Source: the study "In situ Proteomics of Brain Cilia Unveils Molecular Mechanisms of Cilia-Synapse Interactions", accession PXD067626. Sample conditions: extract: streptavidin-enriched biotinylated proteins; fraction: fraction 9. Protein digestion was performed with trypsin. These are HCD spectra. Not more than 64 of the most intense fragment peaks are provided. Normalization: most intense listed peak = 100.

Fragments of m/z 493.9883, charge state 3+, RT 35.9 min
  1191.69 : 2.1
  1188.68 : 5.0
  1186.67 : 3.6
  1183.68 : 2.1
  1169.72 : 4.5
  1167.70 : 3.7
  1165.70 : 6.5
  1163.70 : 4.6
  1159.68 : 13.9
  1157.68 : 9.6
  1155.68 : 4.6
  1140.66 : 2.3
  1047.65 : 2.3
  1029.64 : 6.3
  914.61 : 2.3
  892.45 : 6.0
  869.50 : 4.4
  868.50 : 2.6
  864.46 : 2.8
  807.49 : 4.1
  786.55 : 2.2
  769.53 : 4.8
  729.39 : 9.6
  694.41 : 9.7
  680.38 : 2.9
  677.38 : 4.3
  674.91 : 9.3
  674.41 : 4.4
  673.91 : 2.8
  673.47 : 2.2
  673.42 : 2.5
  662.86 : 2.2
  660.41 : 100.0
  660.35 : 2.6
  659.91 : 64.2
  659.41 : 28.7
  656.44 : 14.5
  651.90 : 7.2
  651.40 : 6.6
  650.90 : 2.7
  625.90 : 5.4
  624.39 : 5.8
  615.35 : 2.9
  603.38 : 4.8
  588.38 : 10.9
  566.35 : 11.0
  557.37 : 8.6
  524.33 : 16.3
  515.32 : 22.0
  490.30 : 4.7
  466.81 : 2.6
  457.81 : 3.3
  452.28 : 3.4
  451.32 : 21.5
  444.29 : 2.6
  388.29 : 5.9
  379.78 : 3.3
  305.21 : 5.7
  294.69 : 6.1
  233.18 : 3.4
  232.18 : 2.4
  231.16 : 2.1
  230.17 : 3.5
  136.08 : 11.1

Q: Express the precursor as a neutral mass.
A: (m/z − 1.00728) × 3 = 1478.943 Da.

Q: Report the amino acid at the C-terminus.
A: Lysine, i.e. K.

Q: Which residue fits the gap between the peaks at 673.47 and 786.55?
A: The separation is 113.08, consistent with leucine or isoleucine (L/I) at residue mass 113.08.

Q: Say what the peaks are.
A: y1 at 451.32; y2 at 566.35; y3 at 694.41; y4 at 807.49; b1^2 at 231.16; b3 at 673.47; b4 at 786.55; b5 at 914.61; b5^2 at 457.81; b6 at 1029.64; b6^2 at 515.32; y3-NH3 at 677.38; b2-NH3 at 557.37; b3-NH3 at 656.44; b4-NH3 at 769.53; tag ion at 305.21

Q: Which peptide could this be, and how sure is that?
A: [TMTpro]-RLVIQDK[TMTpro], confident, 99%